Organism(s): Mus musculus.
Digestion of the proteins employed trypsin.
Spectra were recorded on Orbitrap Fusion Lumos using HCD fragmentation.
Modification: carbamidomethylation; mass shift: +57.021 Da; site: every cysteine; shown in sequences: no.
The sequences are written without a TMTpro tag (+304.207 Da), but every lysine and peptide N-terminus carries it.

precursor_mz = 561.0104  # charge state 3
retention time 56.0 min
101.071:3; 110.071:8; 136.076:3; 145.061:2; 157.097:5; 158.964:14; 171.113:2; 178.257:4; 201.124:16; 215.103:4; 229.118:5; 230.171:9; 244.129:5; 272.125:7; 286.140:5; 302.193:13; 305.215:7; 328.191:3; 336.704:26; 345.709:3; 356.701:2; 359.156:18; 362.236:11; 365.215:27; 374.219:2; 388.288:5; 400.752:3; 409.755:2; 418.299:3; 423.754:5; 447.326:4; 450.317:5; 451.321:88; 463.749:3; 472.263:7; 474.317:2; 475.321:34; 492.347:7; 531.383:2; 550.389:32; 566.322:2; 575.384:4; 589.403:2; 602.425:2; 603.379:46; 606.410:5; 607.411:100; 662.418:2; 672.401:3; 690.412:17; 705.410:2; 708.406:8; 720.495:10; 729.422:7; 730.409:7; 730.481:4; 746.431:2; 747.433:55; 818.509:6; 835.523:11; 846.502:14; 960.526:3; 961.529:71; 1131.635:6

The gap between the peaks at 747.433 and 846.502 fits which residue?
The two peaks differ by 99.069; this matches valine (V), residue mass 99.068.

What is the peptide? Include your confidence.
GLQSGVDIGVK
Match confidence: 99%
Not ruled out: none

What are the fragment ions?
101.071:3 imm Q; 110.071:8 unknown; 136.076:3 unknown; 145.061:2 internal SG; 157.097:5 internal GV; 158.964:14 unknown; 171.113:2 internal IG; 178.257:4 unknown; 201.124:16 internal DI-CO; 215.103:4 internal VD; 229.118:5 internal DI; 230.171:9 unknown; 244.129:5 internal SGV; 272.125:7 internal GVD; 286.140:5 internal DIG; 302.193:13 unknown; 305.215:7 intact tag; 328.191:3 unknown; 336.704:26 unknown; 345.709:3 unknown; 356.701:2 unknown; 359.156:18 internal SGVD; 362.236:11 b1; 365.215:27 unknown; 374.219:2 unknown; 388.288:5 unknown; 400.752:3 unknown; 409.755:2 y5-NH3(2+); 418.299:3 unknown; 423.754:5 unknown; 447.326:4 a2; 450.317:5 unknown; 451.321:88 y1; 463.749:3 unknown; 472.263:7 unknown; 474.317:2 unknown; 475.321:34 b2; 492.347:7 unknown; 531.383:2 unknown; 550.389:32 y2; 566.322:2 unknown; 575.384:4 a3; 589.403:2 y3-H2O; 602.425:2 unknown; 603.379:46 b3; 606.410:5 unknown; 607.411:100 y3; 662.418:2 a4; 672.401:3 b4-H2O; 690.412:17 b4; 705.410:2 unknown; 708.406:8 unknown; 720.495:10 y4; 729.422:7 b5-H2O; 730.409:7 b5-NH3; 730.481:4 unknown; 746.431:2 unknown; 747.433:55 b5; 818.509:6 a6; 835.523:11 y5; 846.502:14 b6; 960.526:3 unknown; 961.529:71 b7; 1131.635:6 b9